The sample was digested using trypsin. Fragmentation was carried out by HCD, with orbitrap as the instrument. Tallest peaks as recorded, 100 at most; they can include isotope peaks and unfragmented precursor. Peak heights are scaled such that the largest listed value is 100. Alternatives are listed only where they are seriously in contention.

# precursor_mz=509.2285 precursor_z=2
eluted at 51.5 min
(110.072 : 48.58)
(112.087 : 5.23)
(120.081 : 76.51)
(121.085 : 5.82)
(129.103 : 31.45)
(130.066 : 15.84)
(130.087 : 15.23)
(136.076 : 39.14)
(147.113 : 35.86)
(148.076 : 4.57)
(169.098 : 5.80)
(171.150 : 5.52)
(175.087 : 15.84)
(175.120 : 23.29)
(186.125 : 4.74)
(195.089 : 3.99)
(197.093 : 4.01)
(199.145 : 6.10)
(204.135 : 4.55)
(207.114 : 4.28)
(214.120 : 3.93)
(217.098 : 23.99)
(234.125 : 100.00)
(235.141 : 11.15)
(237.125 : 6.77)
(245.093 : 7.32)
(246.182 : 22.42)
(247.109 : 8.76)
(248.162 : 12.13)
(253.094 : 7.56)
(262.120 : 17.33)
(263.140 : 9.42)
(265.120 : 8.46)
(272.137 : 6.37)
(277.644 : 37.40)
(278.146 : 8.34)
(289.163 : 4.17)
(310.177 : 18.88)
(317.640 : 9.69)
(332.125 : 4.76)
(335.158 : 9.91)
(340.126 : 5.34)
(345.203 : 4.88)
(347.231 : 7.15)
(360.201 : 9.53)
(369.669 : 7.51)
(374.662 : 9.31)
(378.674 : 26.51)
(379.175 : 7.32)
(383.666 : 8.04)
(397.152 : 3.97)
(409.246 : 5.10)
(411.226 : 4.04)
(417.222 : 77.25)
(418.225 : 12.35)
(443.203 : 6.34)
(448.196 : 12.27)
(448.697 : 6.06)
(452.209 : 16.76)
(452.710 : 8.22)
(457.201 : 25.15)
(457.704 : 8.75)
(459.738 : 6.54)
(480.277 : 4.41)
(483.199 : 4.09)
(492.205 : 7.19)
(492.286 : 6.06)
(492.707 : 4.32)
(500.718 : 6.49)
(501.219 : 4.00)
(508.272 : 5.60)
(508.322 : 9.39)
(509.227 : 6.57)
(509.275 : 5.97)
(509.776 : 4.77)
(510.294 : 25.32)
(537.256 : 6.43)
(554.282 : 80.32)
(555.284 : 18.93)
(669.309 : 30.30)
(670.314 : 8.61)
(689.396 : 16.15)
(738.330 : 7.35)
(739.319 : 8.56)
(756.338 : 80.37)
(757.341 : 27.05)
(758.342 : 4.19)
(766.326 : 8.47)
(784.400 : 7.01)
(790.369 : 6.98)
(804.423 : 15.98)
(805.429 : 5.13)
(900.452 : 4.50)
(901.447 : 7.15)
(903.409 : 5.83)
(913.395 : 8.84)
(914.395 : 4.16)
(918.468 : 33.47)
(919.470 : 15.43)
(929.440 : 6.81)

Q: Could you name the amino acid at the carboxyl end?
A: Arginine, R.

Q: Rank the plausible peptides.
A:
  NFSDHGANR | firm

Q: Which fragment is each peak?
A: y1 175.120, y2 289.163, y3 360.201, y4 417.222, y5 554.282, y5 2+ 277.644, y6 669.309, y6 2+ 335.158, y7 756.338, y7 2+ 378.674, y8 903.409, y8 2+ 452.209, b2 262.120, y2-NH3 272.137, y5-NH3 537.256, y7-H2O 738.330, y7-NH3 739.319, y7-H2O 2+ 369.669, y8-H2O 2+ 443.203, b2-NH3 245.093, b3-NH3 332.125, a2 234.125, parent-NH3 2+ 500.718, parent 2+ 509.227, int(HG) 195.089, int(DH) 253.094, int(SDH) 340.126, int(SDHG) 397.152, Imm-H 110.072, Imm-R-NH3 112.087, Imm-F 120.081, Imm-F isotope 121.085, y5 2+ isotope 278.146, y7 2+ isotope 379.175, y4 isotope 418.225, y8 2+ isotope 452.710, parent-NH3 2+ isotope 501.219, y5 isotope 555.284, y6 isotope 670.314, y7 isotope 757.341, y7 2nd isotope 758.342

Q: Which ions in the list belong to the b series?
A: b2.

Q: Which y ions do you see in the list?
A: y1, y2, y3, y4, y5, y6, y7 and y8.

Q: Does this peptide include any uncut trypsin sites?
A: Zero.